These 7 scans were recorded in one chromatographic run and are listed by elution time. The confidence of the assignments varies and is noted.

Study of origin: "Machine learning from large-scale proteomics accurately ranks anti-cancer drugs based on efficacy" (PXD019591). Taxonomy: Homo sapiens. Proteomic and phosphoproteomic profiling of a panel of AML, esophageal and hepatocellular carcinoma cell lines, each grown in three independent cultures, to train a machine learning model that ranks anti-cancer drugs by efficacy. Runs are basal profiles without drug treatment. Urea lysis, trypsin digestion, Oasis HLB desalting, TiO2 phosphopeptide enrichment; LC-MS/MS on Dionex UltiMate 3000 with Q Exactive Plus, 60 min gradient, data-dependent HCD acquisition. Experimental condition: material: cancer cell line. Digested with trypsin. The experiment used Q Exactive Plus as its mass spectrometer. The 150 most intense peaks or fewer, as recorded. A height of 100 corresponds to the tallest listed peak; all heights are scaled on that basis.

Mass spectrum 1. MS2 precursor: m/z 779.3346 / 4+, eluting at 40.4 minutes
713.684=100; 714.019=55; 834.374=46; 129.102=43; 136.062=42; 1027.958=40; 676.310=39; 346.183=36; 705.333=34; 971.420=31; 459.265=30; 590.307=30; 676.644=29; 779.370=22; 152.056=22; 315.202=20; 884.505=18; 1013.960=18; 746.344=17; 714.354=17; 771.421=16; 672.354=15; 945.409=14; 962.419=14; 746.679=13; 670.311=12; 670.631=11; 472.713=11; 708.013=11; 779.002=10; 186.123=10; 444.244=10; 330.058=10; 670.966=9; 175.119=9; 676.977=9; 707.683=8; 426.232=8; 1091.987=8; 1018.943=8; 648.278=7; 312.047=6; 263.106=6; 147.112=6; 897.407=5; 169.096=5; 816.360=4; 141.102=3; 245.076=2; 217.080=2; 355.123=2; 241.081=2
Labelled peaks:
175.119  y1
346.183  y3
459.265  y4
590.307  y5
705.333  y6
834.374  y7
816.360  y7-18
945.409  y8-17
472.713  y8-18^2+
971.420  b17-98^2+
1027.958  b18-98^2+
1091.987  b19-98^2+
Best candidate: KLTDTSKDEENHEES[+79.9663]ESLQEDMLGNR
ID confidence: 35%
Alternatives: KLTDTS[+79.9663]KDEENHEESESLQEDMLGNR (confidence 15%); KLTDTSKDEENHEESES[+79.9663]LQEDMLGNR (confidence 15%); KLT[+79.9663]DTSKDEENHEESESLQEDMLGNR (confidence 10%); another sequence or form (confidence 25%)
These differ only in where the modification sits.

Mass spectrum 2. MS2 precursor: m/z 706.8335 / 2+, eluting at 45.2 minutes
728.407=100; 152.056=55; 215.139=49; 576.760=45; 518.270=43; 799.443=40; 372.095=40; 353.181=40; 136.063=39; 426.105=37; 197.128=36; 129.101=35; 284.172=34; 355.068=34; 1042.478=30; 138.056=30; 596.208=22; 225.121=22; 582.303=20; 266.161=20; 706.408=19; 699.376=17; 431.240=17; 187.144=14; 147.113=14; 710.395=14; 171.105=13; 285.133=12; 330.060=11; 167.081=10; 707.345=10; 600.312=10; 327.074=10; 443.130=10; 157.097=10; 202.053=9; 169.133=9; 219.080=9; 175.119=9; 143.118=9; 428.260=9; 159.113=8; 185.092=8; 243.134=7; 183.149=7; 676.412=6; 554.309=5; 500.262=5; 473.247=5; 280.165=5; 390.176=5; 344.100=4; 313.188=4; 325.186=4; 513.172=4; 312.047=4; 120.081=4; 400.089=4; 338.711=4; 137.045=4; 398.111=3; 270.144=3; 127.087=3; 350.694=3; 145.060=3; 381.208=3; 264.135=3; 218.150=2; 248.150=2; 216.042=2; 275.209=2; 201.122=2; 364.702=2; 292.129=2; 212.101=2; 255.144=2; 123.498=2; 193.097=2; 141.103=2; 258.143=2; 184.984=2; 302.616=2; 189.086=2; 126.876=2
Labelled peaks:
147.113  y1
284.172  y2
431.240  y3
518.270  y4
728.407  y6
364.702  y6^2+
799.443  y7
1042.478  y8
243.134  b2
129.101  y1-18
266.161  y2-18
500.262  y4-18
710.395  y6-18
576.760  y9-18^2+
225.121  b2-18
353.181  b3-18
596.208  b4-18
215.139  a2
201.122  internal LS
285.133  internal FH
344.100  internal QY[+79.9663]-28
372.095  internal QY[+79.9663]
443.130  internal QY[+79.9663]A
582.303  internal PLSFH
120.081  imm F
216.042  imm Y(ph)
Best candidate: EIQY[+79.9663]APLSFHK
ID confidence: 99%
Molecular formula: C63H94N15O20P
Share of listed intensity explained: 54%
Backbone bonds with an ion: 8 of 10

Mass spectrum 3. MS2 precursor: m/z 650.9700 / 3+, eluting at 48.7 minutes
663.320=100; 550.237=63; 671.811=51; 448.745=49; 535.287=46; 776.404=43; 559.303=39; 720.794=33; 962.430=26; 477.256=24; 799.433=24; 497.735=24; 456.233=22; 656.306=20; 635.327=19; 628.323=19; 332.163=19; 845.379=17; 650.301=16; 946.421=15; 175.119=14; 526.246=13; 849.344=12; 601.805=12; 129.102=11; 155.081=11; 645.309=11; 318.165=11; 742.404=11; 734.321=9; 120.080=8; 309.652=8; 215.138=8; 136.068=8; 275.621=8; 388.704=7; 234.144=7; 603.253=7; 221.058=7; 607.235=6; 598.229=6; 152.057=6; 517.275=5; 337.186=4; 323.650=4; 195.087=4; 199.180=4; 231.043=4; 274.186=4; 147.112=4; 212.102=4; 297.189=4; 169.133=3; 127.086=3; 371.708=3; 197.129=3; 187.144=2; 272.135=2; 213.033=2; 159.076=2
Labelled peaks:
147.112  y1
234.144  y2
535.287  y5
195.087  b2
550.237  b6
275.621  b6^2+
663.320  b7
332.163  b7^2+
776.404  b8
388.704  b8^2+
129.102  y1-18
517.275  y5-18
645.309  b7-18
323.650  b7-17^2+
635.327  a7
120.080  imm F
Best candidate: HGSGPNIILT[+79.9663]GDSSPGFSK
ID confidence: 45%
Alternatives: HGSGPNIILTGDSS[+79.9663]PGFSK (confidence 30%); HGSGPNIILTGDS[+79.9663]SPGFSK (confidence 15%)
These differ only in where the modification sits.

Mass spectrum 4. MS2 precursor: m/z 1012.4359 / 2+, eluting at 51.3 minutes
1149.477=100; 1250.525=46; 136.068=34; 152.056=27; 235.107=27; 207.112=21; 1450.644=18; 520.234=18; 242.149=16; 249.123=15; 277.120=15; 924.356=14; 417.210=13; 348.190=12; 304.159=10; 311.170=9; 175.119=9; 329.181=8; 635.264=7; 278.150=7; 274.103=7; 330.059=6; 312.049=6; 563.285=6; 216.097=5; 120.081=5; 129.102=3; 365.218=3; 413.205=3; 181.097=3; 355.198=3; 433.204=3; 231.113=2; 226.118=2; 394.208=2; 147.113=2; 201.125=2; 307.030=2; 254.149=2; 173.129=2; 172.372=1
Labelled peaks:
175.119  y1
304.159  y2
433.204  y3
520.234  y4
635.264  y5
235.107  b2
348.190  b3
563.285  b5
924.356  y8-98
1149.477  y10-98
1250.525  y11-98
1450.644  y13-98
207.112  a2
173.129  internal SI-28
201.125  internal SI
216.097  internal QS
226.118  internal PQ
242.149  internal LQ
311.170  internal LQS-18
329.181  internal LQS
Best candidate: AYLQSITPQGYS[+79.9663]DSEER
ID confidence: 99%
Molecular formula: C83H127N22O35P
Share of listed intensity explained: 67%
Backbone bonds with an ion: 8 of 16

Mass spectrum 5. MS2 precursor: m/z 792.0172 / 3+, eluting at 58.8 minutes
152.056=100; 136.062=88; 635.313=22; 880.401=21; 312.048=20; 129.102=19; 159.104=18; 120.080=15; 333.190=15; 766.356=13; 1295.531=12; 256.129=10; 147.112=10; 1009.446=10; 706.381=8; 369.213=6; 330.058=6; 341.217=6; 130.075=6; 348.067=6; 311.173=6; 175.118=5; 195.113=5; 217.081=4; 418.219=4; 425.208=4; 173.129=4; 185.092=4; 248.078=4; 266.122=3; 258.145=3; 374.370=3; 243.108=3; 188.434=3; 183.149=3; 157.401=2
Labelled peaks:
147.112  y1
333.190  y2
635.313  y5
766.356  y6
880.401  y7
1009.446  y8
1295.531  y11
129.102  y1-18
256.129  b3-98
369.213  b4-98
258.145  internal TGV
Best candidate: SVS[+79.9663]IQNITGVGNDENMSNTWK
ID confidence: 35%
Alternatives: S[+79.9663]VSIQNITGVGNDENMSNTWK (confidence 30%); SVSIQNIT[+79.9663]GVGNDENMSNTWK (confidence 25%)
These differ only in where the modification sits.

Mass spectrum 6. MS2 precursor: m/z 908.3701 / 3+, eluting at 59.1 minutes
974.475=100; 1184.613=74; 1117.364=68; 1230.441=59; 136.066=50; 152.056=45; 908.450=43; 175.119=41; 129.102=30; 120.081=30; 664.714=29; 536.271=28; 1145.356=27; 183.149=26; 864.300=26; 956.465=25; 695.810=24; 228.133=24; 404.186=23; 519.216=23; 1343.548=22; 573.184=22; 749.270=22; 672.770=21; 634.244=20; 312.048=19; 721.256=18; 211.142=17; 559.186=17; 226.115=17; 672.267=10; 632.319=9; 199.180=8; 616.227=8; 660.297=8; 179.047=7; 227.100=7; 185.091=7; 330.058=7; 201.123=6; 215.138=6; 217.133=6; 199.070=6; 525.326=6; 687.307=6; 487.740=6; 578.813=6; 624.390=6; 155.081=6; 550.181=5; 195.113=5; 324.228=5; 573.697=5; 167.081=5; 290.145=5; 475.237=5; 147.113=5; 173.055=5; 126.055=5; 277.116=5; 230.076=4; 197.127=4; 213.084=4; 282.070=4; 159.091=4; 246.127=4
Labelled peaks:
175.119  y1
290.145  y2
404.186  y3
519.216  y4
634.244  y5
749.270  y6
864.300  y7
159.091  b3^2+
632.319  b6
974.475  b9
487.740  b9^2+
536.271  b10^2+
1184.613  b11
616.227  y5-18
664.714  y11-98^2+
721.256  y12-98^2+
956.465  b9-18
324.228  internal PII
Best candidate: KTSLSDLNDPIILS[+79.9663]S[+79.9663]DDDDDNDR
ID confidence: 99%
Molecular formula: C103H169N29O53P2
Share of listed intensity explained: 39%
Backbone bonds with an ion: 12 of 22

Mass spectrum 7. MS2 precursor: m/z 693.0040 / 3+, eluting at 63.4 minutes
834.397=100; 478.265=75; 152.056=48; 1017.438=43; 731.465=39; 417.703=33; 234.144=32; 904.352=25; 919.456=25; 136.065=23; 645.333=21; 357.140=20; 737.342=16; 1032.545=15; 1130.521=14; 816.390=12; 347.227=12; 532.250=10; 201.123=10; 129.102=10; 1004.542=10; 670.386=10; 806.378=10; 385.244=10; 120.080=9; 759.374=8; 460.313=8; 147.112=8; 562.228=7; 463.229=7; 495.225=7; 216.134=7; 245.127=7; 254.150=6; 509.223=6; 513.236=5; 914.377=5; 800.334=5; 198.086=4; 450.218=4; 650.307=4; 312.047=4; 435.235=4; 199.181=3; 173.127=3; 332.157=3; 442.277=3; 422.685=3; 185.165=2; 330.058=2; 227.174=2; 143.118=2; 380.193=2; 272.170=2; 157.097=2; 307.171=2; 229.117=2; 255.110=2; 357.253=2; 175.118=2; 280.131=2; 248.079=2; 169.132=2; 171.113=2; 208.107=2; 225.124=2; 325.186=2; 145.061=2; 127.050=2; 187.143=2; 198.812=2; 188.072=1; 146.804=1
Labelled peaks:
147.112  y1
234.144  y2
478.265  y4
650.307  y6
737.342  y7
834.397  y8
417.703  y8^2+
145.061  b2
904.352  b9
1017.438  b10
509.223  b10^2+
1130.521  b11
129.102  y1-18
816.390  y8-18
127.050  b2-18
806.378  b9-98
919.456  b10-98
1032.545  b11-98
216.134  a3
143.118  internal GL-28
171.113  internal GL
199.181  internal LL-28
201.123  internal LD-28
227.174  internal LL
229.117  internal LD
245.127  internal PF
332.157  internal PFS
357.140  internal PSGD
120.080  imm F
Best candidate: GSVHS[+79.9663]LDAGLLLPSGDPFSK
ID confidence: 80%
Alternatives: GS[+79.9663]VHSLDAGLLLPSGDPFSK (confidence 15%)
These differ only in where the modification sits.